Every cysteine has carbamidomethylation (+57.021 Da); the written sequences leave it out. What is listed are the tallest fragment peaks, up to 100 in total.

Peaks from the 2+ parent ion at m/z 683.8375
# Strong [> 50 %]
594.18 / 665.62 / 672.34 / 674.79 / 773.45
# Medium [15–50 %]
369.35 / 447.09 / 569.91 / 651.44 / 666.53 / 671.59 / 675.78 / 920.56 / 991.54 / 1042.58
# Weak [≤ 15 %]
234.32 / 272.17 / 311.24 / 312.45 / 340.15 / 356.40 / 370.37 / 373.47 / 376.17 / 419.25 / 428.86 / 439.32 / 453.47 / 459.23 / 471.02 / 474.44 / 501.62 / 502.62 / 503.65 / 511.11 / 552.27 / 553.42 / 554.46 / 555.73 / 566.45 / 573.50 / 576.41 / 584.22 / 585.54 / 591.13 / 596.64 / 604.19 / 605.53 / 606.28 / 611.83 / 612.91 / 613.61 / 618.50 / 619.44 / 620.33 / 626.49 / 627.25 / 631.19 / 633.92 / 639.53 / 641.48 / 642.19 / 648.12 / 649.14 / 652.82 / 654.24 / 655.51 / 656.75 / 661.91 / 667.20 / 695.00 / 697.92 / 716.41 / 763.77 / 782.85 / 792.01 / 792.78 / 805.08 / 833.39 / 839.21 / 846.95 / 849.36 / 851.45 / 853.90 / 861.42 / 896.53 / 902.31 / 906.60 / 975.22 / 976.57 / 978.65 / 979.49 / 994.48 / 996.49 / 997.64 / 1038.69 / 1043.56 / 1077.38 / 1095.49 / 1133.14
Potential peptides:
1. DLM(ox)AFTPTTTPR | near certain, 99%
Mods: oxidation on M3; Molecular formula: C59H95N15O20S; Calculated monoisotopic mass: 1365.6599 Da; Mass error: +0.4 ppm; Intensity explained: 41%; Backbone bonds with an ion: 7 of 11; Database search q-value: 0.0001
Matched peaks:
272.17 → y2
376.17 → b3
419.25 → a4
447.09 → b4
569.91 → y10++
594.18 → b5
672.34 → y6
674.79 → precursor-H2O++
773.45 → y7
920.56 → y8
991.54 → y9
994.48 → b9
1095.49 → b10

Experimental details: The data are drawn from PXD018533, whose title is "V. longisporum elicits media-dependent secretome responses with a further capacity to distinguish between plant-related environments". Sample: Verticillium longisporum. Enzyme: trypsin. Tandem mass spectra were obtained on LTQ Orbitrap Velos by means of CID fragmentation. Fragment m/z values are accurate only to about 0.5.